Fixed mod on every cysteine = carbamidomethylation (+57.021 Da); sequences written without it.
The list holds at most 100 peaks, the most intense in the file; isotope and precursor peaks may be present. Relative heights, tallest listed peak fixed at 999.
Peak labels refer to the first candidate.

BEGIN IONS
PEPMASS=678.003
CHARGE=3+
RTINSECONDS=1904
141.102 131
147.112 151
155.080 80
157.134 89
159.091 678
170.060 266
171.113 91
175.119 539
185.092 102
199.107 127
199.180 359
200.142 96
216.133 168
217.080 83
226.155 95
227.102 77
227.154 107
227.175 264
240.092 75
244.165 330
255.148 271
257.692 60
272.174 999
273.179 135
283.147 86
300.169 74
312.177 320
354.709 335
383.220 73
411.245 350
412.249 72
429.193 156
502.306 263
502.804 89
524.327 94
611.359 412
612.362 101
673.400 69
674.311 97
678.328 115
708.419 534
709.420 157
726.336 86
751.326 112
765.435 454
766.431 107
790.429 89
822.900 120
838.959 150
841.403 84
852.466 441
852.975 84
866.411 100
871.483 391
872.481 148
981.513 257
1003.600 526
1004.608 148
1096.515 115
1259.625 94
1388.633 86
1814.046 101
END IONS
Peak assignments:
175.119,y1 +R
312.177,y2 +H
411.245,y3 +V
524.327,y4 +I
611.359,y5 +S
708.419,y6 +P
354.709,y6++
765.435,y7 +G
383.220,y7++
852.466,y8 +S
981.513,y9 +E
1388.633,y12 +EYD
822.900,y14++ +KQ
866.411,y15++ +S
300.169,b2 +WI
272.174,a2
155.080,internal GP
185.092,internal PS
216.133,internal SK
217.080,internal ES
159.091,imm(W)
273.179,a2 M+1
412.249,y3 M+1
612.362,y5 M+1
709.420,y6 M+1
Call: WISKQEYDESGPSIVHR with an M+1 precursor
ID confidence: 90%
Other contenders: n/a
PTMs: none; Chemical formula: C90H135N25O29; Share of listed intensity explained: 54%; Bond coverage: 12 of 16; Order taken from the database: W1-I2, K4-Q5, E6-D8

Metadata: The sample comes from Homo sapiens. Recorded for this sample: clinical group: rheumatoid arthritis; material: CD8+ T cells; treatment: tocilizumab; time: 4 months; method: LC-MS/MS Q Exactive. Peptides were fragmented with HCD.